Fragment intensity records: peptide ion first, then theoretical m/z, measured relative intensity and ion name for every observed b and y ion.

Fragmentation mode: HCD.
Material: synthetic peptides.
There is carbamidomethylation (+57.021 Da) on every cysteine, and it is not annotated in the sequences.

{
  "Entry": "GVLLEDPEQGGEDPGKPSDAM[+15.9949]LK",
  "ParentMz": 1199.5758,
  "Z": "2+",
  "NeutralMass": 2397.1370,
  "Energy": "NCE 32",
  "msms": [[260.197, 105, "y2"], [270.181, 811, "b3"], [383.265, 133, "b4"], [478.269, 215, "y4"], [512.308, 107, "b5"], [627.335, 98, "b6"], [777.381, 586, "y7"], [886.412, 396, "y17^2"], [981.489, 97, "b9"], [1059.550, 999, "y10"], [1339.601, 161, "b13"], [1771.817, 107, "y17"]]
}

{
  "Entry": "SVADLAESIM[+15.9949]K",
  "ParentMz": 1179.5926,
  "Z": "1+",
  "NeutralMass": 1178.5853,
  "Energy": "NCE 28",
  "msms": [[187.108, 51, "b2"], [294.148, 395, "y2"], [373.172, 193, "b4"], [407.232, 303, "y3"], [486.256, 333, "b5"], [494.264, 999, "y4"], [557.293, 353, "b6"], [623.307, 591, "y5"], [686.336, 393, "b7"], [694.344, 372, "y6"], [773.368, 453, "b8"], [807.428, 367, "y7"], [886.452, 116, "b9"], [922.455, 152, "y8"], [993.492, 178, "y9"], [1033.487, 79, "b10"]]
}

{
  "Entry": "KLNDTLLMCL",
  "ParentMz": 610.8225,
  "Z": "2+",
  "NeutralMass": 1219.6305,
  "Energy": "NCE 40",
  "msms": [[132.102, 999, "y1"], [242.186, 66, "b2"], [292.133, 971, "y2"], [356.229, 71, "b3"], [423.173, 43, "y3"], [471.256, 127, "b4"], [572.304, 105, "b5"], [685.388, 277, "b6"], [798.472, 253, "b7"], [929.512, 56, "b8"], [1089.543, 12, "b9"]]
}

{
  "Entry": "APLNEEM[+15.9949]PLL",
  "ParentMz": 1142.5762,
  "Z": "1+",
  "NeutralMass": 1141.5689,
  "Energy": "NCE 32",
  "msms": [[169.097, 146, "b2"], [245.186, 78, "y2"], [282.181, 167, "b3"], [342.239, 649, "y3"], [396.224, 428, "b4"], [489.274, 472, "y4"], [525.267, 646, "b5"], [618.317, 40, "y5"], [654.309, 942, "b6"], [801.345, 999, "b7"], [898.398, 82, "b8"], [1011.482, 203, "b9"], [1071.539, 51, "y9"]]
}

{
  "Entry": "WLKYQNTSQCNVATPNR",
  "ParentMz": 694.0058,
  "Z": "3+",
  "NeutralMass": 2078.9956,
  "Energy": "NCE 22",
  "msms": [[175.119, 8, "y1"], [244.135, 9, "y4^2"], [289.162, 7, "y2"], [300.171, 83, "b2"], [386.209, 401, "y7^2"], [386.215, 401, "y3"], [428.266, 37, "b3"], [466.224, 100, "y8^2"], [467.743, 28, "b7^2"], [487.262, 377, "y4"], [511.259, 34, "b8^2"], [530.254, 118, "y9^2"], [558.299, 999, "y5"], [573.770, 70, "y10^2"], [575.288, 68, "b9^2"], [591.329, 22, "b4"], [624.294, 52, "y11^2"], [655.303, 117, "b10^2"], [657.368, 198, "y6"], [681.315, 84, "y12^2"], [712.325, 165, "b11^2"], [719.388, 76, "b5"], [745.344, 52, "y13^2"], [761.859, 579, "b12^2"], [771.411, 200, "y7"], [797.378, 154, "b13^2"], [826.876, 69, "y14^2"], [833.430, 48, "b6"], [847.901, 169, "b14^2"], [890.923, 195, "y15^2"], [931.441, 240, "y8"], [934.478, 62, "b7"], [947.465, 30, "y16^2"], [1021.510, 63, "b8"], [1059.500, 61, "y9"], [1146.532, 41, "y10"], [1149.569, 59, "b9"], [1309.599, 21, "b10"], [1423.642, 9, "b11"]]
}